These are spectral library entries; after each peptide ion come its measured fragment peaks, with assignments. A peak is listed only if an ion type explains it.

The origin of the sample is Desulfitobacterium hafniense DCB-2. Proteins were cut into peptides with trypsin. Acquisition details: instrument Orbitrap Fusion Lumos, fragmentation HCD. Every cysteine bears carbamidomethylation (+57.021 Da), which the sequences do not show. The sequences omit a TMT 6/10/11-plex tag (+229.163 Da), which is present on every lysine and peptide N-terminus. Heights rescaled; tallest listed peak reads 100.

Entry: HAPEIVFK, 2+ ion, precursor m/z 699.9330
(110.072,5) [imm H]
(169.098,2) [internal AP]
(199.109,4) [internal PE-CO]
(227.104,18) [internal PE]
(230.172,100) [intact tag]
(298.142,8) [internal APE]
(339.237,29) [a1]
(340.189,18) [internal PEI]
(367.232,79) [b1]
(376.279,27) [y1]
(410.274,14) [a2]
(411.227,4) [internal APEI]
(438.270,51) [b2]
(439.258,5) [internal PEIV]
(523.348,42) [y2]
(622.417,27) [y3]
(636.371,4) [a4]
(664.366,15) [b4]
(735.501,15) [y4]
(749.455,6) [a5]
(777.451,12) [b5]
(846.533,2) [y5-H2O]
(848.525,2) [a6]
(864.545,6) [y5]
(876.519,10) [b6]
(943.588,2) [y6-H2O]
(961.598,89) [y6]
(1023.589,3) [b7]
(1032.635,40) [y7]
Conf.: 99%

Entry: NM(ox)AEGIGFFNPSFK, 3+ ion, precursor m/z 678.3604
(120.082,100) [imm F]
(157.098,7) [internal PS-CO]
(167.083,3) [internal PS-H2O]
(185.093,6) [internal PS]
(230.172,29) [intact tag]
(262.120,9) [internal FN]
(316.221,6) [a1]
(344.216,11) [b1]
(354.221,13) [y4++]
(376.279,40) [y1]
(427.254,6) [b2-CH4SO]
(491.252,12) [b2]
(498.291,6) [b3-CH4SO]
(523.348,42) [y2]
(562.290,11) [b3]
(592.370,5) [y3-H2O]
(610.381,49) [y3]
(627.335,13) [b4-CH4SO]
(684.356,26) [b5-CH4SO]
(689.423,6) [y4-H2O]
(691.333,22) [b4]
(707.434,91) [y4]
(730.344,4) [b5-H2O]
(748.355,59) [b5]
(797.441,15) [b6-CH4SO]
(804.451,4) [y5-NH3]
(821.477,16) [y5]
(833.446,15) [a6]
(854.463,34) [b7-CH4SO]
(861.440,19) [b6]
(918.461,60) [b7]
(968.546,5) [y6]
(1001.532,13) [b8-CH4SO]
(1037.536,9) [a8]
(1065.531,18) [b8]
(1148.601,3) [b9-CH4SO]
(1262.644,5) [b10-CH4SO]
Conf.: 99%